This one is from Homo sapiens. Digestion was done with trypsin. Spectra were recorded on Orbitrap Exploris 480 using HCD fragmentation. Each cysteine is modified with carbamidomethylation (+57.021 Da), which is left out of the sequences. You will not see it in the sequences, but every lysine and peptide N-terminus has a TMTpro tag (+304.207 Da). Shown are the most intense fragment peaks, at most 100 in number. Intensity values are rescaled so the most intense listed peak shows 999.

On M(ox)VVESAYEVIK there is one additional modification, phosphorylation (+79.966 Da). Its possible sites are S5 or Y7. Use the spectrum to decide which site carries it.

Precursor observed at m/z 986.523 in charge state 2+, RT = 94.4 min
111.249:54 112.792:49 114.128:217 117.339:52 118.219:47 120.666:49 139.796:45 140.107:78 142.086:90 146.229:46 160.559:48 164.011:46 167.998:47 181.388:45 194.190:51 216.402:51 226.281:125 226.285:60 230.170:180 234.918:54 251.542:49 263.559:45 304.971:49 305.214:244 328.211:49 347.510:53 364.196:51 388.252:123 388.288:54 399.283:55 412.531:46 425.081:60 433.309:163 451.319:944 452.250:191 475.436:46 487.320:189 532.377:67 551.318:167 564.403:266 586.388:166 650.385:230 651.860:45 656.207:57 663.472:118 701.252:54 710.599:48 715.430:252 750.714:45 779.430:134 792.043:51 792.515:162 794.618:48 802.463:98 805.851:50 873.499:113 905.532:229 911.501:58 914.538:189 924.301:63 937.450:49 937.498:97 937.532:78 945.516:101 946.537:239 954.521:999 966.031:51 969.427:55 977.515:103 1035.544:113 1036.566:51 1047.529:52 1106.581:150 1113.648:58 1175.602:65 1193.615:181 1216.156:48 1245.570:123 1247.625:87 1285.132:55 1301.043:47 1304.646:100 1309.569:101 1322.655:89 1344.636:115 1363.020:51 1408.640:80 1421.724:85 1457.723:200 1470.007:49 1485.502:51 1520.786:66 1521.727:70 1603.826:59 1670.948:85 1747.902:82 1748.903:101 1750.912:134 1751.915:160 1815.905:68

Ion evidence (b6 at 937.498, y5 at 1035.544 and y6 at 1106.581) fits Y7, not S5. site: Y7 | peptide: M(ox)VVESAY(ph)EVIK.

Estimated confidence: secure
Explained peaks:
451.319: y1
564.403: y2
663.472: y3
792.515: y4
1035.544: y5
1106.581: y6
1193.615: y7
1322.655: y8
1421.724: y9
1520.786: y10
452.250: b1
551.318: b2
650.385: b3
779.430: b4
937.498: b6
1309.569: b8
1408.640: b9
1521.727: b10
433.309: y1-18
1175.602: y7-18
1304.646: y8-18
487.320: b2-64
586.388: b3-64
715.430: b4-64
802.463: b5-64
873.499: b6-64
1245.570: b8-64
1344.636: b9-64
1457.723: b10-64
937.532: prec-98(2+)
954.521: prec-64(2+)
977.515: prec-18(2+)
305.214: whole tag